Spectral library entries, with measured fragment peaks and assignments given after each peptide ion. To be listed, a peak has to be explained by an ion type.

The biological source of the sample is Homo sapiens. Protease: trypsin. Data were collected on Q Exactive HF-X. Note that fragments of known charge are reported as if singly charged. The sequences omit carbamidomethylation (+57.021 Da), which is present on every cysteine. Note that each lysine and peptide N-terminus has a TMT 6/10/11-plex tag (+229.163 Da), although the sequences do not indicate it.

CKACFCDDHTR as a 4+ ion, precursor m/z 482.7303
• 110.071 | 43 "imm H"
• 112.087 | 6 "imm R-NH3"
• 120.081 | 61 "imm F"
• 133.043 | 37 "imm C(cam)"
• 158.093 | 5 "y1-NH3"
• 175.119 | 46 "y1"
• 198.112 | 6 "y3-H2O^2+"
• 207.117 | 20 "y3^2+"
• 225.099 | 4 "DH-CO internal"
• 230.171 | 100 "tag ion"
• 239.114 | 5 "HT internal"
• 253.094 | 9 "DH internal"
• 276.167 | 37 "y2"
• 390.202 | 5 "b1"
• 395.216 | 5 "y3-H2O"
• 413.226 | 48 "y3"
• 510.244 | 9 "y4-H2O"
• 528.254 | 34 "y4"
• 643.281 | 19 "y5"
• 719.465 | 14 "a2"
• 747.460 | 43 "b2"
• 790.502 | 33 "a3"
• 803.313 | 14 "y6"
• 818.497 | 72 "b3"
• 950.382 | 5 "y7"
• 950.533 | 72 "a4"
• 978.528 | 89 "b4"
• 1097.602 | 33 "a5"
• 1125.599 | 10 "b5"
• 1400.655 | 12 "b7"
• 1515.684 | 12 "b8"
Reliability: 99%

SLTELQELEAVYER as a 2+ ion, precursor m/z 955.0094
• 101.071 | 7 "imm Q"
• 102.055 | 9 "imm E"
• 112.087 | 5 "imm R-NH3"
• 136.076 | 21 "imm Y"
• 158.093 | 7 "y1-NH3"
• 175.120 | 51 "y1"
• 230.171 | 100 "tag ion"
• 287.136 | 5 "y2-NH3"
• 289.208 | 14 "a1"
• 317.203 | 35 "b1"
• 371.194 | 5 "ELQ internal"
• 402.293 | 12 "a2"
• 430.288 | 16 "b2"
• 450.200 | 8 "y3-NH3"
• 467.227 | 6 "y3"
• 531.336 | 11 "b3"
• 632.385 | 7 "a4"
• 637.332 | 19 "y5"
• 660.379 | 30 "b4"
• 773.464 | 23 "b5"
• 879.461 | 4 "y7"
• 901.522 | 18 "b6"
• 1008.506 | 5 "y8"
• 1030.566 | 29 "b7"
• 1136.564 | 8 "y9"
• 1143.649 | 9 "b8"
• 1272.691 | 8 "b9"
Reliability: 99%

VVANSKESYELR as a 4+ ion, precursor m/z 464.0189
• 102.055 | 7 "imm E"
• 112.087 | 4 "imm R-NH3"
• 136.076 | 20 "imm Y"
• 158.093 | 12 "y1-NH3"
• 175.119 | 35 "y1"
• 230.171 | 100 "tag ion"
• 271.177 | 3 "y2-NH3"
• 288.204 | 16 "y2"
• 301.245 | 11 "a1"
• 329.240 | 30 "b1"
• 400.312 | 5 "a2"
• 417.247 | 5 "y3"
• 428.308 | 29 "b2"
• 499.346 | 15 "b3"
• 580.311 | 4 "y4"
• 613.389 | 4 "b4"
• 667.341 | 5 "y5"
• 796.385 | 3 "y6"
Reliability: 99%